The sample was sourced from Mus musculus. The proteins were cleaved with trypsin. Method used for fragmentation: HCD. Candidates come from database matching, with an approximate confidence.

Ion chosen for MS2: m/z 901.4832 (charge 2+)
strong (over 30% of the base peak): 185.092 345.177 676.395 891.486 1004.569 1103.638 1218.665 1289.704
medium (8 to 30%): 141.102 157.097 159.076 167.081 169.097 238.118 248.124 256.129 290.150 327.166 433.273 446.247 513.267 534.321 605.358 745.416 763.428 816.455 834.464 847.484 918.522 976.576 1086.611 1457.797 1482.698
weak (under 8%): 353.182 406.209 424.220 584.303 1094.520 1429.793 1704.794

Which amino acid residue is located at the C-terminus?
It is alanine (A).

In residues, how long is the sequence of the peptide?
The peptide is 17 residues long.

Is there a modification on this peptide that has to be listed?
The answer is yes: a TMTpro tag on the N-terminus.

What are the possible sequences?
1) (tmtpro)-QTAASAGLVDAPAPSAA: 99%

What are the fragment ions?
141.102: int. AP-CO; 157.097: int. PS-CO; 159.076: int. AS; 167.081: int. PS-H2O; 169.097: int. AP; 185.092: int. PS; 238.118: int. APS-H2O; 248.124: y3; 256.129: int. APS; 327.166: y4-H2O; 345.177: y4; 353.182: int. PAPS; 424.220: int. PAPSA; 433.273: b1; 513.267: y6; 534.321: b2; 584.303: y7; 605.358: b3; 676.395: b4; 745.416: b5-H2O; 763.428: b5; 816.455: b6-H2O; 834.464: b6; 891.486: b7; 976.576: a8; 1004.569: b8; 1086.611: b9-NH3; 1103.638: b9; 1218.665: b10; 1289.704: b11; 1429.793: a13; 1457.797: b13